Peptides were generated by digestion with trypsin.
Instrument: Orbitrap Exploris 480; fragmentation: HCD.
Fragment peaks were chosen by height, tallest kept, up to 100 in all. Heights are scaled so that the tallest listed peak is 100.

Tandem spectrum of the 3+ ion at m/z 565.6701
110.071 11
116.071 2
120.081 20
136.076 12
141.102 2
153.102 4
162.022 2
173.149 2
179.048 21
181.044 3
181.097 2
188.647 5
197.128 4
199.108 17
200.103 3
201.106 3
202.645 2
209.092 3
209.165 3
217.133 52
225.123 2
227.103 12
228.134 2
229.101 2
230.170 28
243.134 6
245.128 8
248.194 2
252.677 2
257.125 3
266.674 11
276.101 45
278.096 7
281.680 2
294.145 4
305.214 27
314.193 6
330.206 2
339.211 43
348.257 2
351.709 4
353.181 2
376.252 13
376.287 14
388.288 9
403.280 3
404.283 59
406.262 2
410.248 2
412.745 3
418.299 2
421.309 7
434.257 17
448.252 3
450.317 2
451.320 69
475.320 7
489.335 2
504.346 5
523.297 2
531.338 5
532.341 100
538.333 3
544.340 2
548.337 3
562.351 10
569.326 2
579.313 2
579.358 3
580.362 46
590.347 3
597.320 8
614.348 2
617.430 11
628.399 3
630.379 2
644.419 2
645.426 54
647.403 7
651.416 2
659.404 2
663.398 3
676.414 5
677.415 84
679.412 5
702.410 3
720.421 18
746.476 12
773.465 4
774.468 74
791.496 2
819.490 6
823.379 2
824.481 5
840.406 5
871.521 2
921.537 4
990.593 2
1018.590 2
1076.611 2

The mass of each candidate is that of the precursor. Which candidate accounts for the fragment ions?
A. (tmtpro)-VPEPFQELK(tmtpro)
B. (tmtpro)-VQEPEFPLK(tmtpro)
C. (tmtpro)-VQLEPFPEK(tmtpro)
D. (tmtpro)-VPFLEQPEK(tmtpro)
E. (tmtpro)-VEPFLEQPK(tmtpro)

Select C ((tmtpro)-VQLEPFPEK(tmtpro)).

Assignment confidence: 99%
Matched peaks: 120.081 imm(F); 199.108 int(EP-CO); 209.092 int(EP-H2O); 217.133 int(PF-CO); 225.123 int(LE-H2O); 227.103 int(EP); 243.134 int(LE); 245.128 int(PF); 281.680 y2-H2O++; 305.214 tag ion; 330.206 y3-H2O++; 339.211 y3++; 376.287 a1; 404.283 b1; 412.745 y4++; 451.320 y1; 504.346 a2; 532.341 b2; 562.351 y2-H2O; 580.362 y2; 617.430 a3; 628.399 b3-NH3; 645.426 b3; 659.404 y3-H2O; 677.415 y3; 746.476 a4; 774.468 b4; 824.481 y4; 871.521 b5; 921.537 y5; 990.593 a6; 1018.590 b6